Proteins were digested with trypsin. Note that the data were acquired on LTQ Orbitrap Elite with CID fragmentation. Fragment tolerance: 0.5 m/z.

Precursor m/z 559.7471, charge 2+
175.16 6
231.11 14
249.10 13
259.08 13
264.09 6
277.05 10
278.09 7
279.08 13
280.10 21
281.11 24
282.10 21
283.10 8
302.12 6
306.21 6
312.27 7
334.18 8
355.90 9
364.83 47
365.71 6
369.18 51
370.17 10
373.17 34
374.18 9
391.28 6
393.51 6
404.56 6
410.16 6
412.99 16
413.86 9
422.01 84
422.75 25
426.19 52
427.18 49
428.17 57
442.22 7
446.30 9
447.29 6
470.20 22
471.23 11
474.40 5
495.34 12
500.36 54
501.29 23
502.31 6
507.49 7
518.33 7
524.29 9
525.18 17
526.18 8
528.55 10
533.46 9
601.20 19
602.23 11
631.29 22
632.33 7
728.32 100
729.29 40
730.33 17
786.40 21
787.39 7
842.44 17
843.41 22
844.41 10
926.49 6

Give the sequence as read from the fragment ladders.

A precursor at m/z 559.7471 with charge 2+ means a neutral mass of 1117.480 Da.

y series (read from the C-terminus; start 19.018, water plus a proton):
y1 175.16: +156.14 = R
y2 312.27: +137.11 = H
y3 369.18: +56.91 = G
y4 500.36: +131.18 = M
y5 631.29: +130.93 = M
y6 728.32: +97.03 = P
y7 842.44: +114.12 = N
Difference between MH+ and the last y ion: 276.05 = maybe E + F, or E + M(+15.99), or L/I + Y; order not shown

The b-ion series, read from the N-terminus, with a start of 1.007 (one proton):
b2 277.05: +276.04 = maybe E + F, or E + M(+15.99), or L/I + Y; order not shown
b3 391.28: +114.23 = N

Sequence with mass gaps: [gap 276.04]NPMMGHR.

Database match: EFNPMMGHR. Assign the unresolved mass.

Gap 276.04 -> EF (276.111)
The whole peptide comes to 1117.480 Da, against 1117.480 measured.

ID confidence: 0.99
Ions assigned: 175.16 y1 | 312.27 y2 | 369.18 y3 | 500.36 y4 | 631.29 y5 | 728.32 y6 | 364.83 y6++ | 842.44 y7 | 422.01 y7++ | 495.34 y8++ | 277.05 b2 | 391.28 b3 | 259.08 b2-H2O | 373.17 b3-H2O | 470.20 b4-H2O | 601.20 b5-H2O | 926.49 b8-H2O | 249.10 a2 | 370.17 y3 isotope | 501.29 y4 isotope | 632.33 y5 isotope | 729.29 y6 isotope